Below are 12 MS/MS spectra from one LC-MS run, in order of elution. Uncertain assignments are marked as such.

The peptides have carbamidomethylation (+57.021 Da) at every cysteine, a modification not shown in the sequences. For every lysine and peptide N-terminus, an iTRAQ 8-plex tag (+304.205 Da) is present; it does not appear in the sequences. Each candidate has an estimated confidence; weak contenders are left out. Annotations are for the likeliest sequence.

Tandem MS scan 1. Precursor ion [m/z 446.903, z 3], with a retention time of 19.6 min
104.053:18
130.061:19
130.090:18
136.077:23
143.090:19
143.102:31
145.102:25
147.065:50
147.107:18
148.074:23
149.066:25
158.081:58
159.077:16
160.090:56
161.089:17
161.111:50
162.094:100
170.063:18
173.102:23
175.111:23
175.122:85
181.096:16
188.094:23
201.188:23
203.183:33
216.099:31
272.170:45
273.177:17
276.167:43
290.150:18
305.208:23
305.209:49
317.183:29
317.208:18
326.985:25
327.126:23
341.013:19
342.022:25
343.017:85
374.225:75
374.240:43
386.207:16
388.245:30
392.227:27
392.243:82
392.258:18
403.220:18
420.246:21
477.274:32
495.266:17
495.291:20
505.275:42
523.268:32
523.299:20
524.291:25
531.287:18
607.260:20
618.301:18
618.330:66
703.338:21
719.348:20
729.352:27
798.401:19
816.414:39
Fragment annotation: 175.122 = y(1) +R, 290.150 = y(2) +D, 531.287 = y(5) +GAL, 618.330 = y(6) +S, 816.414 = y(8) +PT, 392.243 = b(1) +S, 386.207 = y(3)-NH3, 798.401 = y(8)-H2O, 505.275 = b(2)-H2O, 495.291 = a(2), 216.099 = int. SGA, 104.053 = imm M
Candidate peptides:
#1 SMPTSGALDR, 0.75

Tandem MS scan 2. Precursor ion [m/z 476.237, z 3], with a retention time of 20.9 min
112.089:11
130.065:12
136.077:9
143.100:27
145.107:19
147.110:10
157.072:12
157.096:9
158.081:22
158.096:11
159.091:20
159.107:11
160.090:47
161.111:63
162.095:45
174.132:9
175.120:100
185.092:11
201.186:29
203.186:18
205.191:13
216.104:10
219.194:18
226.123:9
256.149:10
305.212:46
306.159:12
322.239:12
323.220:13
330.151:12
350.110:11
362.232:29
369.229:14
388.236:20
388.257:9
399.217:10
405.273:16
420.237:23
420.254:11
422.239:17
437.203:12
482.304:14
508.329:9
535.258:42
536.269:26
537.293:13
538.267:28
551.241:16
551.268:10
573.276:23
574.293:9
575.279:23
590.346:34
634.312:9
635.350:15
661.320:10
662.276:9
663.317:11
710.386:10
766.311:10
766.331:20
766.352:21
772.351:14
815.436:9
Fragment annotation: 175.120 = y(1) +R, 306.159 = y(2) +M, 437.203 = y(3) +M, 551.241 = y(4) +N, 766.331 = y(6) +SQ, 362.232 = b(1) +G, 590.346 = b(3) +DI, 662.276 = y(5)-NH3, 305.212 = cleaved tag
Candidate peptides:
#1 GDIASQNMMR, 0.99
Elemental formula: C50[13C]7H99N18[15N]O19S2; Monoisotopic mass: 1425.7011 Da; Matched intensity: 23%; Residues the ladder does not order: D2-I3, S5-Q6

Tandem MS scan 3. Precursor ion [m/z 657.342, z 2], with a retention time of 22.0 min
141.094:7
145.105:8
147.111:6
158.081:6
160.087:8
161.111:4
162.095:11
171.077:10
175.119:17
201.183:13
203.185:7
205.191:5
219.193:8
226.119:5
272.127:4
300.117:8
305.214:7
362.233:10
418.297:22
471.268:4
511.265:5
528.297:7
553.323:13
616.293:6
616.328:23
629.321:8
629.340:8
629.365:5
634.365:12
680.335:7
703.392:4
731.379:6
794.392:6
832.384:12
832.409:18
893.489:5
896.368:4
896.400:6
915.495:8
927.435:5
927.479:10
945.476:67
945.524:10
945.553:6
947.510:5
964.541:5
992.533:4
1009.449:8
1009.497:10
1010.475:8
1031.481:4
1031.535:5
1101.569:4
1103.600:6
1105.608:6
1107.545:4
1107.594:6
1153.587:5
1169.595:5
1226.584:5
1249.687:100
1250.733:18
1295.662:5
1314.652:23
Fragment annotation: 175.119 = y(1) +R, 680.335 = y(5), 896.400 = y(7) +TD, 418.297 = b(1) +L, 634.365 = b(3) +TD, 794.392 = b(4) +C, 992.533 = b(6) +VV, 616.328 = y(5)-CH4SO, 964.541 = a(6), 305.214 = cleaved tag
Candidate peptides:
#1 LTDCVVM(ox)R, 0.70
#2 ITDCVVM(ox)R, 0.15

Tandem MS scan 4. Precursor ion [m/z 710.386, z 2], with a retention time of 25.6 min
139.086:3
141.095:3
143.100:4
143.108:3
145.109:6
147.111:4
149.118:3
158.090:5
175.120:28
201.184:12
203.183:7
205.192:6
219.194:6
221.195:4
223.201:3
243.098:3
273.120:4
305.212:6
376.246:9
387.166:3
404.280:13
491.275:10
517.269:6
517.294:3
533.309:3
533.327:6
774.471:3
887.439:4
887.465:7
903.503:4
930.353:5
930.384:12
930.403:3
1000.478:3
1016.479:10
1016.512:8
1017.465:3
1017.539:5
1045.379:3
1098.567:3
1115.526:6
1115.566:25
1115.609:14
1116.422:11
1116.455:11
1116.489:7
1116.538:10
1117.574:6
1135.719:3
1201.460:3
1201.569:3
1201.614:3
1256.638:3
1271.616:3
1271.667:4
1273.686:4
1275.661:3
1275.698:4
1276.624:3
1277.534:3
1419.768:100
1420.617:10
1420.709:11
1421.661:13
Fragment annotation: 175.120 = y(1) +R, 517.269 = y(4) +LND, 887.465 = y(7) +LQE, 1016.512 = y(8) +E, 404.280 = b(1) +V, 533.327 = b(2) +E, 774.471 = b(4) +LQ, 903.503 = b(5) +E, 158.090 = y(1)-NH3, 273.120 = y(2)-NH3, 387.166 = y(3)-NH3, 305.212 = cleaved tag
Candidate peptides:
#1 VELQELNDR, 0.99
Elemental formula: C53[13C]7H102N17[15N]O21; Monoisotopic mass: 1418.7672 Da; Matched intensity: 18%; Residues the ladder does not order: L3-Q4, L6-D8

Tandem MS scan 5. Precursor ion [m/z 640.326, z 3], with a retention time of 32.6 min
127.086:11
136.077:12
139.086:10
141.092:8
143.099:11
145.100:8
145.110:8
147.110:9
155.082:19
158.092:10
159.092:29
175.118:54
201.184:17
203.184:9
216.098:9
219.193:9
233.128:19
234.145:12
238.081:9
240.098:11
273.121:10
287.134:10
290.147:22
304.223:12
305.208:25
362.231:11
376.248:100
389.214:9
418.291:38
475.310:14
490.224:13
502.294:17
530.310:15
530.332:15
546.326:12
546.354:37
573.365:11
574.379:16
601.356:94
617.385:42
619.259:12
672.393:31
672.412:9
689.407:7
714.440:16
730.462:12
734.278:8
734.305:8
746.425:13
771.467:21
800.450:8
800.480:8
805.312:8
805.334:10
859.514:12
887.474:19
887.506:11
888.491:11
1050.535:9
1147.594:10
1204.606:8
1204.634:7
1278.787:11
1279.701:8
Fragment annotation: 175.118 = y(1) +R, 290.147 = y(2) +D, 490.224 = y(4) +AE, 619.259 = y(5) +E, 734.305 = y(6) +D, 805.334 = y(7) +A, 418.291 = b(1) +I, 546.354 = b(2) +Q, 617.385 = b(3) +A, 730.462 = b(4) +L, 158.092 = y(1)-NH3, 273.121 = y(2)-NH3
Candidate peptides:
#1 IQALQQQADEAEDR, 0.99
Elemental formula: C72[13C]7H131N24[15N]O30; Monoisotopic mass: 1917.9699 Da; Matched intensity: 25%; Residues the ladder does not order: A11-E12
Likely co-fragmented peptide: APGAIGPYSQAVLVDR, 3+, precursor 640.02. Ions: 389.214 = y(3), 502.294 = y(4), 601.356 = b(4), 714.440 = b(5), 771.467 = b(6), 1204.634 = y(11)

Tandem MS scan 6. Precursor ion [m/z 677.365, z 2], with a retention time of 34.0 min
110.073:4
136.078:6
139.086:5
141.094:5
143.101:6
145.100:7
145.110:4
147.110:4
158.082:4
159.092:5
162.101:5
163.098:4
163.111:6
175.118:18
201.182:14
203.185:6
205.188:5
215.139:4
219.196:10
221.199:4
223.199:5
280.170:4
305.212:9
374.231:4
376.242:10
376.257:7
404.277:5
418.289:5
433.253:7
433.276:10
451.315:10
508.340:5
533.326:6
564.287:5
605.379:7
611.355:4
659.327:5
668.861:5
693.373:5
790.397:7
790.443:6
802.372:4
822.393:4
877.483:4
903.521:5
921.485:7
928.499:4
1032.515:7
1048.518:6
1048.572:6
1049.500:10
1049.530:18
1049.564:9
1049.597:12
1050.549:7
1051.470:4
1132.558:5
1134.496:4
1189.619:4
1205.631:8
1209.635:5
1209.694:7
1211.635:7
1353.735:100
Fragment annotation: 175.118 = y(1) +R, 693.373 = y(5), 822.393 = y(6) +E, 921.485 = y(7) +V, 433.276 = b(1) +Q, 790.443 = b(4) +VEE, 903.521 = b(5) +L, 668.861 = prec-NH3^2
Candidate peptides:
#1 QVEELFER, 0.60

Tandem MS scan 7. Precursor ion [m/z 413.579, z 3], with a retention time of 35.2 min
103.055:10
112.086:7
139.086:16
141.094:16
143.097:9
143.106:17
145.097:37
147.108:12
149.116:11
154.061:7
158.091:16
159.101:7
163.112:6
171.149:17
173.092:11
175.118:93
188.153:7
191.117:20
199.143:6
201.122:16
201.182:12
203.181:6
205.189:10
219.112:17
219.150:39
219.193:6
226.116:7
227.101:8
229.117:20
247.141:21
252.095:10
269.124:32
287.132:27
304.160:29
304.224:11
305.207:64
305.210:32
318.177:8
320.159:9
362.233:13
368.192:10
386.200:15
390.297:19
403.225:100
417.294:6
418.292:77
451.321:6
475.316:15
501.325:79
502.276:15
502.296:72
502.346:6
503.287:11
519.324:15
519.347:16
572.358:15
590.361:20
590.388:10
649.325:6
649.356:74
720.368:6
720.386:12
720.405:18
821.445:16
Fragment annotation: 175.118 = y(1) +R, 304.160 = y(2) +E, 403.225 = y(3) +V, 502.296 = y(4) +V, 649.356 = y(5) +F, 720.405 = y(6) +A, 821.445 = y(7) +T, 418.292 = b(1) +I, 519.347 = b(2) +T, 590.388 = b(3) +A, 158.091 = y(1)-NH3, 287.132 = y(2)-NH3, 386.200 = y(3)-NH3, 501.325 = b(2)-H2O, 572.358 = b(3)-H2O, 390.297 = a(1), 145.097 = int. TA-CO, 171.149 = int. VV-CO, 173.092 = int. TA, 191.117 = int. AF-CO, 199.143 = int. VV, 201.122 = int. VE-CO, 219.112 = int. AF, 219.150 = int. FV-CO, 229.117 = int. VE, 247.141 = int. FV, 320.159 = int. TAF, 112.086 = imm R-NH3, 305.210 = cleaved tag
Candidate peptides:
#1 ITAFVVER, 0.90
Elemental formula: C50[13C]7H95N14[15N]O15; Monoisotopic mass: 1237.7337 Da; Matched intensity: 68%; Residues the ladder does not order: none

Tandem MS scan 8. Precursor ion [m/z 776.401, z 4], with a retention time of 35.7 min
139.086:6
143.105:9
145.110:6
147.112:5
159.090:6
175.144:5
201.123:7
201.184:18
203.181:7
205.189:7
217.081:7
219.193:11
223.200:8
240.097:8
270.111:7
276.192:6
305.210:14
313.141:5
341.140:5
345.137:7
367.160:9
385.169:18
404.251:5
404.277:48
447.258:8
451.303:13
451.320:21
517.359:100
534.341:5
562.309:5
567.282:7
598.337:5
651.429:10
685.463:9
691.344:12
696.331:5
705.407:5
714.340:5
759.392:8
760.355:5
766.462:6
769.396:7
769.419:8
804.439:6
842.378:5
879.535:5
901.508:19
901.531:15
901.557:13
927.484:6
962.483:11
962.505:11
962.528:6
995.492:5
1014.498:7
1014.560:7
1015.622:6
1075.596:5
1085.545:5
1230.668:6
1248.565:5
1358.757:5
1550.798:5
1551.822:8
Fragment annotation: 451.320 = y(1) +K, 769.419 = y(4) +GNM(ox), 927.484 = y(6) +GT, 1085.545 = y(8) +AS, 404.277 = b(1) +V, 517.359 = b(2) +I, 685.463 = b(4) +PA, 901.531 = b(6) +TD, 1230.668 = b(9) +LSE, 1358.757 = b(10) +Q, 345.137 = int. SEQ, 385.169 = int. PATD, 305.210 = cleaved tag
Candidate peptides:
#1 VIPATDLSEQISTAGTEASGTGNM(ox)K, 0.90
Elemental formula: C116[13C]14H220N34[15N]2O48S; Monoisotopic mass: 3101.6012 Da; Matched intensity: 41%; Residues the ladder does not order: P3-A4, T5-D6, L7-E9, I11-E17, A18-S19, G20-T21, G22-M24

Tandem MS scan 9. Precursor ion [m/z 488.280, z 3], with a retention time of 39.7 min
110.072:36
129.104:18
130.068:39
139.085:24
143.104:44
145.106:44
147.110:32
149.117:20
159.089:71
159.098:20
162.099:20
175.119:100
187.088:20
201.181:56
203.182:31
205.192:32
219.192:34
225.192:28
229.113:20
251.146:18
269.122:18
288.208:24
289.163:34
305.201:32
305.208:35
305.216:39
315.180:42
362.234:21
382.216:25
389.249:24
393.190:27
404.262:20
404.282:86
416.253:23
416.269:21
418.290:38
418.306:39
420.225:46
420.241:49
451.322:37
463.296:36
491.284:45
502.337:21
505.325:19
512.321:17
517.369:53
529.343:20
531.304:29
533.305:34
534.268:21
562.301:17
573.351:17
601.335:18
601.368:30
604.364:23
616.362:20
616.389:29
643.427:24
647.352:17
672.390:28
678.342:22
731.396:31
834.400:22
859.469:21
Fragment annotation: 175.119 = y(1) +R, 288.208 = y(2) +L, 389.249 = y(3) +T, 502.337 = y(4) +L, 616.389 = y(5) +N, 731.396 = y(6) +D, 859.469 = y(7) +Q, 491.284 = b(1) +W, 463.296 = a(1), 159.089 = imm W, 305.216 = cleaved tag
Candidate peptides:
#1 WLQDNLTLR, 0.99
Elemental formula: C59[13C]7H107N18[15N]O18; Monoisotopic mass: 1461.8247 Da; Matched intensity: 22%; Residues the ladder does not order: none

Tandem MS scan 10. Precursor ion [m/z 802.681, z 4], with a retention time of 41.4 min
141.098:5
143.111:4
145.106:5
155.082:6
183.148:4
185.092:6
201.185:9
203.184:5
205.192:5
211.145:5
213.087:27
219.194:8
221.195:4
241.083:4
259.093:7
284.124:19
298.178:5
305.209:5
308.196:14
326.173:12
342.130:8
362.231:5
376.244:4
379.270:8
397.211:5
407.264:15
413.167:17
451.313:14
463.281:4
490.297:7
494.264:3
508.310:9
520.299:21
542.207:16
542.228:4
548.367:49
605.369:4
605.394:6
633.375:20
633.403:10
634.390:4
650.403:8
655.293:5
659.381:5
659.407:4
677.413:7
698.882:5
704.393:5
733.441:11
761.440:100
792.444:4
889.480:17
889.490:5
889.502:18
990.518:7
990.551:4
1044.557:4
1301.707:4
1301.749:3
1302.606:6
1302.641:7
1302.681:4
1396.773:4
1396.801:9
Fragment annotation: 451.313 = y(1) +K, 548.367 = y(2) +P, 677.413 = y(3) +E, 792.444 = y(4) +D, 889.490 = y(5) +P, 990.551 = y(6) +T, 1396.801 = y(10), 362.231 = b(1) +G, 463.281 = b(2) +T, 520.299 = b(3) +G, 633.375 = b(4) +L, 761.440 = b(5) +Q, 1044.557 = b(8) +PGE, 1302.641 = b(10) +EE, 659.407 = y(3)-H2O, 605.394 = a(4), 155.082 = int. PG, 183.148 = int. LP-CO, 185.092 = int. PD-CO, 211.145 = int. LP, 213.087 = int. PD, 241.083 = int. EE-H2O, 259.093 = int. EE, 284.124 = int. PGE, 308.196 = int. PPL, 342.130 = int. PDE, 407.264 = int. PPLV, 413.167 = int. PGEE, 508.310 = int. PPLVT, 542.207 = int. PGEEE, 655.293 = int. PGEEEL, 305.209 = cleaved tag
Candidate peptides:
#1 GTGLQPGEEELPDIAPPLVTPDEPK, 0.99
Elemental formula: C129[13C]14H231N33[15N]2O47; Monoisotopic mass: 3206.7172 Da; Matched intensity: 67%; Residues the ladder does not order: P6-E8, L11-A15, P16-V19

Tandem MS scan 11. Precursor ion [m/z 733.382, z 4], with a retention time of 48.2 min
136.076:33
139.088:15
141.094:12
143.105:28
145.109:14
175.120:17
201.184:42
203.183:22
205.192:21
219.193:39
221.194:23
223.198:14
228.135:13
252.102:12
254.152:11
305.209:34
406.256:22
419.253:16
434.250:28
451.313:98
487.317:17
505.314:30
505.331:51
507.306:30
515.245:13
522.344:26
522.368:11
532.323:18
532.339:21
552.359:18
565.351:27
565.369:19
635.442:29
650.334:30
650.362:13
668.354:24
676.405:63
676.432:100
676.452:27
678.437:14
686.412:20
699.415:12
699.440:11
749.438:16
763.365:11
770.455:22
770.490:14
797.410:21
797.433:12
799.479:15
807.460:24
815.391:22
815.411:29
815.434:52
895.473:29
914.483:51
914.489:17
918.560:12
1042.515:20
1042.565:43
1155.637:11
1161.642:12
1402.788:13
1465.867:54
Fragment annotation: 451.313 = y(1) +K, 676.432 = y(3) +PQ, 807.460 = y(4) +M, 434.250 = b(1) +E, 668.354 = b(3) +FS, 815.434 = b(4) +F, 914.489 = b(5) +V, 1042.565 = b(6) +Q, 1155.637 = b(7) +L, 650.334 = b(3)-H2O, 797.410 = b(4)-H2O, 406.256 = a(1), 136.076 = imm Y, 305.209 = cleaved tag
Candidate peptides:
#1 EFSFVQLSDAYSTGSSLMPQK, 0.90
Elemental formula: C117[13C]14H204N30[15N]2O41S; Monoisotopic mass: 2929.4993 Da; Matched intensity: 33%; Residues the ladder does not order: F2-S3, S8-L17, P19-Q20

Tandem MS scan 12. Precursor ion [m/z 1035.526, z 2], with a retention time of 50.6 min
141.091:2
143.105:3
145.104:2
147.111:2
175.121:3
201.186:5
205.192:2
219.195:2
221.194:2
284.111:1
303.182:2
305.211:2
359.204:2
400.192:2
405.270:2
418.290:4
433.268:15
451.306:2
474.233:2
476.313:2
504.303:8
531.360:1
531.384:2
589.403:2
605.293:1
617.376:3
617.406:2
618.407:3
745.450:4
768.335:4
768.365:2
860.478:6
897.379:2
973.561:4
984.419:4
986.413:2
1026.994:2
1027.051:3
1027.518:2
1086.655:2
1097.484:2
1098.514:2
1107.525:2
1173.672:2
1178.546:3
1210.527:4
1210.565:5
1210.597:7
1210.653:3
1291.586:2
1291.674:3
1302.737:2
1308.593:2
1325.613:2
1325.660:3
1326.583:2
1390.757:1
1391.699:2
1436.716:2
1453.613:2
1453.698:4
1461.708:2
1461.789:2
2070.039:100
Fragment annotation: 175.121 = y(1) +R, 303.182 = y(3) +AG, 474.233 = y(5) +GN, 605.293 = y(6) +M, 768.335 = y(7) +Y, 897.379 = y(8) +E, 984.419 = y(9) +S, 1097.484 = y(10) +L, 1210.597 = y(11) +L, 1325.613 = y(12) +D, 1453.698 = y(13) +Q, 433.268 = b(1) +Q, 504.303 = b(2) +A, 745.450 = b(4) +LQ, 860.478 = b(5) +D, 973.561 = b(6) +L, 1086.655 = b(7) +L, 1173.672 = b(8) +S, 1302.737 = b(9) +E, 400.192 = y(4)-NH3, 1308.593 = y(12)-NH3, 405.270 = a(1), 476.313 = a(2), 589.403 = a(3), 305.211 = cleaved tag
Candidate peptides:
#1 QALQDLLSEYMGNAGR, 0.99
Elemental formula: C81[13C]7H144N25[15N]O29S; Monoisotopic mass: 2069.0518 Da; Matched intensity: 31%; Residues the ladder does not order: G12-N13, A14-G15

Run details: Sample source (organism): Felis catus. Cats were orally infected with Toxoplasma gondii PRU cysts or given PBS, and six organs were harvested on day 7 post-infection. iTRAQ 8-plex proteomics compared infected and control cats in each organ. Recorded for this sample: time: 7 days post-infection. The protease used was trypsin. Instrument of acquisition: TripleTOF 5600.